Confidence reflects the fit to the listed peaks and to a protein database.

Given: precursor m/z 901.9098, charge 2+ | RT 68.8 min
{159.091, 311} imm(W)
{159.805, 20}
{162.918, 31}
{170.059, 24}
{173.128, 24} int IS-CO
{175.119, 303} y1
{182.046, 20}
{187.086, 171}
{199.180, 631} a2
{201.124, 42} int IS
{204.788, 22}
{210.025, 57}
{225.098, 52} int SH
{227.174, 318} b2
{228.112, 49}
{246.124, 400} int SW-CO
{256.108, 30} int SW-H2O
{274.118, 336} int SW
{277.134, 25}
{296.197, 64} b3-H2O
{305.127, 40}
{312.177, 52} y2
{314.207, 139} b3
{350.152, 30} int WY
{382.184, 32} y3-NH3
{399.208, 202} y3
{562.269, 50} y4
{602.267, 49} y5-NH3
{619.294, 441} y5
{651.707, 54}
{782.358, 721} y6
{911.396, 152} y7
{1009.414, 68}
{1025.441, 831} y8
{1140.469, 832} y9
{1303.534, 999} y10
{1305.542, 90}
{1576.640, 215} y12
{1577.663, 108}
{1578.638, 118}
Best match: LISWYDNEYGYSHR
Estimated confidence: confident
Modified residues: none
Calculated monoisotopic mass: 1801.8060 Da
Precursor mass error: -0.5 ppm
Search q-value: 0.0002
Residues whose order the peaks leave open: none

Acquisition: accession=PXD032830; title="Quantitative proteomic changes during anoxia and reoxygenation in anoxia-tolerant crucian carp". Tissue lysis, acetone precipitation, reduction and alkylation, trypsin digestion, ZipTip C18 cleanup; nano-LC on a 50 cm PepMap C18 column with a Q Exactive, data-dependent top-10 HCD, label-free quantification. Sample details: organism: Carassius carassius. Digestion protease: trypsin. The spectra were recorded on Q Exactive.